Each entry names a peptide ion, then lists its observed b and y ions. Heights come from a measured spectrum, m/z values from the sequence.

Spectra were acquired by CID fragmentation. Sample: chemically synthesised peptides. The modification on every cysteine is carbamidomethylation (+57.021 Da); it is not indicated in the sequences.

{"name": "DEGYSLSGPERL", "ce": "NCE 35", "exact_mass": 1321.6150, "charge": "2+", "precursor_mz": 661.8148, "peakList": [[245.077,12.8,"b2"],[288.203,10.5,"y2"],[302.098,25.7,"b3"],[386.222,0.5,"y7++"],[417.246,1.9,"y3"],[429.738,1.1,"y8++"],[465.162,21.9,"b4"],[511.269,3.6,"y9++"],[514.298,38.2,"y4"],[539.780,20.2,"y10++"],[552.194,12.2,"b5"],[571.320,100.0,"y5"],[596.267,52.4,"b11++"],[604.301,5.8,"y11++"],[658.352,0.4,"y6"],[665.278,4.2,"b6"],[752.310,35.0,"b7"],[771.436,33.3,"y7"],[809.331,10.4,"b8"],[858.468,96.8,"y8"],[906.384,0.7,"b9"],[1021.531,7.5,"y9"],[1035.427,5.3,"b10"],[1078.553,22.8,"y10"],[1191.528,0.8,"b11"]]}

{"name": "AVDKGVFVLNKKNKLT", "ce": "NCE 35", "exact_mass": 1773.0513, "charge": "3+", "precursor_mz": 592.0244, "peakList": [[171.113,2.0,"b2"],[233.150,2.2,"y2"],[286.140,3.0,"b3"],[302.195,1.6,"y5++"],[359.200,1.3,"b7++"],[361.245,2.0,"y3"],[366.242,2.7,"y6++"],[408.734,4.2,"b8++"],[414.235,3.7,"b4"],[423.264,3.3,"y7++"],[465.276,0.6,"b9++"],[471.256,2.9,"b5"],[475.287,3.6,"y4"],[479.806,5.3,"y8++"],[522.298,1.0,"b10++"],[529.340,16.5,"y9++"],[570.325,8.1,"b6"],[586.345,21.5,"b11++"],[602.874,2.8,"y10++"],[603.382,11.4,"y5"],[650.393,8.8,"b12++"],[652.408,3.9,"y11++"],[680.919,65.6,"y12++"],[707.414,6.1,"b13++"],[717.393,12.0,"b7"],[731.477,6.1,"y6"],[744.967,31.1,"y13++"],[771.462,37.5,"b14++"],[802.480,100.0,"y14++"],[816.461,18.5,"b8"],[828.004,8.1,"b15++"],[845.520,11.0,"y7"],[852.014,2.8,"y15++"],[929.545,4.6,"b9"],[958.604,3.4,"y8"],[1043.588,1.8,"b10"],[1057.673,1.0,"y9"],[1171.683,0.9,"b11"],[1204.741,0.6,"y10"],[1299.778,0.1,"b12"],[1360.831,0.1,"y12"],[1413.821,0.1,"b13"]]}

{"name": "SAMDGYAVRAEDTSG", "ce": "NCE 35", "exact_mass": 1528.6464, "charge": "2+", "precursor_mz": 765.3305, "peakList": [[264.119,4.1,"y3"],[290.117,2.3,"b3"],[368.167,0.6,"y7++"],[379.146,3.7,"y4"],[405.144,14.5,"b4"],[417.701,2.6,"y8++"],[453.220,2.6,"y9++"],[462.165,3.8,"b5"],[476.221,6.8,"b9++"],[508.189,2.8,"y5"],[511.740,0.8,"b10++"],[563.262,3.9,"y11++"],[576.261,6.1,"b11++"],[579.226,14.5,"y6"],[620.776,3.8,"y12++"],[625.229,22.9,"b6"],[684.298,79.0,"b13++"],[686.296,11.4,"y13++"],[696.266,28.7,"b7"],[721.814,6.5,"y14++"],[727.814,100.0,"b14++"],[735.327,99.2,"y7"],[795.334,36.5,"b8"],[834.395,26.7,"y8"],[905.432,41.1,"y9"],[951.435,24.7,"b9"],[1022.472,14.6,"b10"],[1068.496,5.0,"y10"],[1125.517,19.6,"y11"],[1151.515,50.0,"b11"],[1240.544,8.7,"y12"],[1266.542,17.2,"b12"],[1367.590,2.8,"b13"],[1442.622,0.9,"y14"]]}

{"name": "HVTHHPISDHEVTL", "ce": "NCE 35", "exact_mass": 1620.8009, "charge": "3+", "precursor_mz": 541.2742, "peakList": [[233.150,19.6,"y2"],[237.135,5.8,"b2"],[238.124,0.7,"b4++"],[306.654,16.2,"b5++"],[332.218,1.5,"y3"],[338.182,1.3,"b3"],[355.180,1.4,"b6++"],[357.177,0.5,"y6++"],[400.693,0.4,"y7++"],[411.722,7.1,"b7++"],[457.235,3.7,"y8++"],[461.261,3.7,"y4"],[475.241,18.3,"b4"],[505.761,20.3,"y9++"],[574.291,6.0,"y10++"],[581.281,16.1,"b10++"],[598.320,1.3,"y5"],[612.300,21.6,"b5"],[642.820,0.9,"y11++"],[645.802,35.3,"b11++"],[693.344,17.1,"y12++"],[695.337,100.0,"b12++"],[713.346,0.5,"y6"],[742.878,4.1,"y13++"],[745.860,12.7,"b13++"],[800.378,4.0,"y7"],[822.437,1.2,"b7"],[913.463,1.2,"y8"],[1010.515,10.8,"y9"],[1024.496,1.5,"b9"],[1147.574,0.3,"y10"],[1284.633,0.1,"y11"]]}

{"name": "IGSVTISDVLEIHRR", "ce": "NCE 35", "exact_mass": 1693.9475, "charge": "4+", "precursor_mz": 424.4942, "peakList": [[156.765,1.1,"y3+++"],[166.114,0.6,"y2++"],[171.113,1.1,"b2"],[175.119,0.6,"y1"],[194.459,0.1,"y4+++"],[234.643,1.2,"y3++"],[258.145,1.1,"b3"],[291.185,1.2,"y4++"],[308.191,2.1,"y7+++"],[331.220,1.0,"y2"],[355.706,3.2,"y5++"],[357.213,3.2,"b4"],[375.544,45.0,"y9+++"],[412.248,25.6,"y6++"],[413.239,16.9,"y10+++"],[458.261,12.5,"b5"],[461.783,16.1,"y7++"],[479.944,1.7,"y12+++"],[507.619,0.8,"b14+++"],[508.955,3.3,"y13+++"],[519.296,34.3,"y8++"],[527.962,5.5,"y14+++"],[562.812,100.0,"y9++"],[571.345,7.4,"b6"],[581.363,0.2,"y4"],[619.354,12.0,"y10++"],[658.377,0.4,"b7"],[669.878,5.4,"y11++"],[719.412,1.6,"y12++"],[760.925,0.1,"b14++"],[762.928,0.1,"y13++"],[773.404,2.8,"b8"],[791.439,0.1,"y14++"],[872.472,0.4,"b9"]]}

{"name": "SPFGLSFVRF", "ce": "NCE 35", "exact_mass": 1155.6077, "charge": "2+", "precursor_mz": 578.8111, "peakList": [[166.086,1.2,"y1"],[185.092,4.7,"b2"],[322.187,18.8,"y2"],[332.160,12.8,"b3"],[384.724,2.9,"y6++"],[389.182,11.8,"b4"],[413.235,3.7,"y7++"],[421.256,17.9,"y3"],[486.769,27.8,"y8++"],[496.272,61.6,"b9++"],[502.266,32.2,"b5"],[535.295,26.7,"y9++"],[568.324,33.1,"y4"],[589.298,3.5,"b6"],[655.356,100.0,"y5"],[736.366,5.0,"b7"],[768.440,24.8,"y6"],[825.462,62.0,"y7"],[835.435,7.3,"b8"],[972.530,27.7,"y8"],[991.536,7.1,"b9"],[1069.583,0.3,"y9"]]}

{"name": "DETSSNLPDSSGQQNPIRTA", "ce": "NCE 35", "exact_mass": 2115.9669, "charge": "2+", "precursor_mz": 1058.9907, "peakList": [[346.124,0.7,"b3"],[347.204,3.2,"y3"],[433.157,0.4,"b4"],[460.288,0.4,"y4"],[520.189,0.2,"b5"],[536.281,0.4,"y10++"],[557.341,17.9,"y5"],[634.231,1.5,"b6"],[637.310,0.1,"y12++"],[671.383,12.0,"y6"],[685.837,2.9,"y13++"],[742.379,1.3,"y14++"],[747.316,30.5,"b7"],[799.400,8.4,"y15++"],[799.442,8.4,"y7"],[842.916,5.4,"y16++"],[844.368,0.4,"b8"],[886.432,6.6,"y17++"],[927.501,3.7,"y8"],[936.956,11.1,"y18++"],[959.395,2.6,"b9"],[963.943,17.5,"b18++"],[984.522,10.1,"y9"],[1001.477,1.7,"y19++"],[1014.467,12.8,"b19++"],[1046.427,1.9,"b10"],[1071.554,6.1,"y10"],[1133.459,2.7,"b11"],[1158.586,9.6,"y11"],[1190.481,0.6,"b12"],[1273.613,1.7,"y12"],[1318.539,2.1,"b13"],[1370.666,100.0,"y13"],[1446.598,6.3,"b14"],[1483.750,9.6,"y14"],[1560.641,11.6,"b15"],[1597.793,2.7,"y15"],[1657.694,0.5,"b16"],[1684.825,1.2,"y16"],[1770.778,3.7,"b17"],[1771.857,1.9,"y17"]]}

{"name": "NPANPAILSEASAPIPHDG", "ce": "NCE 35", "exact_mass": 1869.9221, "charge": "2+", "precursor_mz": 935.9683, "peakList": [[283.140,4.5,"b3"],[328.125,1.7,"y3"],[397.183,17.3,"b4"],[425.178,34.5,"y4"],[494.236,1.3,"b5"],[497.235,0.6,"y10++"],[538.262,3.5,"y5"],[565.273,5.0,"b6"],[597.293,2.8,"y12++"],[635.315,41.8,"y6"],[678.357,16.1,"b7"],[689.354,3.6,"y14++"],[706.352,28.7,"y7"],[791.441,21.6,"b8"],[793.384,19.6,"y8"],[830.420,3.4,"y17++"],[840.939,18.7,"b17++"],[864.421,26.2,"y9"],[878.473,100.0,"b9"],[878.947,47.2,"y18++"],[898.452,43.2,"b18++"],[993.464,9.6,"y10"],[1007.516,5.0,"b10"],[1078.553,13.1,"b11"],[1080.496,47.4,"y11"],[1165.585,22.4,"b12"],[1193.580,49.7,"y12"],[1236.622,27.8,"b13"],[1306.664,13.3,"y13"],[1377.701,2.2,"y14"],[1446.759,19.3,"b15"],[1474.754,87.8,"y15"],[1543.812,0.5,"b16"],[1588.797,24.2,"y16"],[1659.834,1.1,"y17"],[1680.870,0.6,"b17"],[1756.886,0.5,"y18"]]}

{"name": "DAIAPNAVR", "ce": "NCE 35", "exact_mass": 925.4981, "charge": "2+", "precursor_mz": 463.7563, "peakList": [[175.119,1.1,"y1"],[187.071,11.8,"b2"],[230.137,0.1,"y4++"],[274.187,1.8,"y2"],[278.664,8.1,"y5++"],[300.155,49.8,"b3"],[314.182,4.0,"y6++"],[345.224,0.4,"y3"],[371.193,77.6,"b4"],[406.243,0.8,"y8++"],[459.267,0.3,"y4"],[468.245,0.1,"b5"],[556.320,81.7,"y5"],[582.288,0.3,"b6"],[627.357,100.0,"y6"],[653.325,1.1,"b7"],[740.441,14.9,"y7"],[752.394,1.4,"b8"]]}